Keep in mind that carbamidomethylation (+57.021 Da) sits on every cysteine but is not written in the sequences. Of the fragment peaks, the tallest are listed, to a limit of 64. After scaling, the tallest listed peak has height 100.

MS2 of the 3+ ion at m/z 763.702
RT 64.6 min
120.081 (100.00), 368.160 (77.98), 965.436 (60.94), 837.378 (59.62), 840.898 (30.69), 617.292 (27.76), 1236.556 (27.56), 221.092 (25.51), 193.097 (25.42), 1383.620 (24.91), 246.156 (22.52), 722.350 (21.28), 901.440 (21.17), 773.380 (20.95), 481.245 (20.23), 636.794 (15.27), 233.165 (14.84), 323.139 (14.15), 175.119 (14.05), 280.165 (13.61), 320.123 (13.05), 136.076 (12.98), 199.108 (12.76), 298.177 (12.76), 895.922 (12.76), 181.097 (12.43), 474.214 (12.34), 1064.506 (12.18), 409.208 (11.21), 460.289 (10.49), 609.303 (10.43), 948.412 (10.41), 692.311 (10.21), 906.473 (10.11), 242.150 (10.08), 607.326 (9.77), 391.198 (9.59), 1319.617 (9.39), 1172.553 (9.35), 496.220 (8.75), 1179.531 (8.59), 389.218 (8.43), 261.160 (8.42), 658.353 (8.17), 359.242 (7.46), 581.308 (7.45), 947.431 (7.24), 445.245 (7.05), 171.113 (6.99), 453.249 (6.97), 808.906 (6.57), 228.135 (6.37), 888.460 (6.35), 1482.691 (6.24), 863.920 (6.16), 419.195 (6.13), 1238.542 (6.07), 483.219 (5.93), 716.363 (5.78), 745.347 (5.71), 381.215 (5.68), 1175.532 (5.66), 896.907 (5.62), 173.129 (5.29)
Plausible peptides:
1) GYFIQPTVFGDVQDDM[Oxidation]TIAR	99%
PTMs: oxidation on M16; Molecular formula: C102H153N25O33S; Theoretical neutral mass: 2288.0783 Da; Bond coverage: 17 of 19
Peak assignments: 175.12 -> y1 | 246.16 -> y2 | 359.24 -> y3 | 460.29 -> y4 | 607.33 -> y5 | 722.35 -> y6 | 837.38 -> y7 | 419.20 -> y7^2 | 965.44 -> y8 | 483.22 -> y8^2 | 1064.51 -> y9 | 1179.53 -> y10 | 1236.56 -> y11 | 1383.62 -> y12 | 692.31 -> y12^2 | 1482.69 -> y13 | 840.90 -> y15^2 | 221.09 -> b2 | 368.16 -> b3 | 481.25 -> b4 | 609.30 -> b5 | 906.47 -> b8 | 658.35 -> y6-CH4SO | 773.38 -> y7-CH4SO | 901.44 -> y8-CH4SO | 947.43 -> y8-H2O | 948.41 -> y8-NH3 | 474.21 -> y8-H2O^2 | 1172.55 -> y11-CH4SO | 1319.62 -> y12-CH4SO | 895.92 -> y16-H2O^2 | 888.46 -> b8-H2O | 193.10 -> a2 | 453.25 -> a4 | 581.31 -> a5 | 171.11 -> int PT-CO | 181.10 -> int PT-H2O | 199.11 -> int PT | 228.14 -> int VQ | 233.17 -> int FI-CO | 242.15 -> int IQ | 261.16 -> int FI | 280.17 -> int PTV-H2O | 298.18 -> int PTV | 320.12 -> int FGD | 389.22 -> int FIQ | 445.25 -> int PTVF | 617.29 -> int PTVFGD | 120.08 -> immonium F | 136.08 -> immonium Y

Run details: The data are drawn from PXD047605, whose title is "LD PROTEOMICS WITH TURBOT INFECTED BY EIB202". Taxon: Scophthalmus maximus. Sample details: material: liver lipid droplets; time: 48 hours post-injection; treatment: PBS injection (control). The digestion used trypsin. The instrument in this experiment was Q Exactive HF; ions were fragmented by HCD.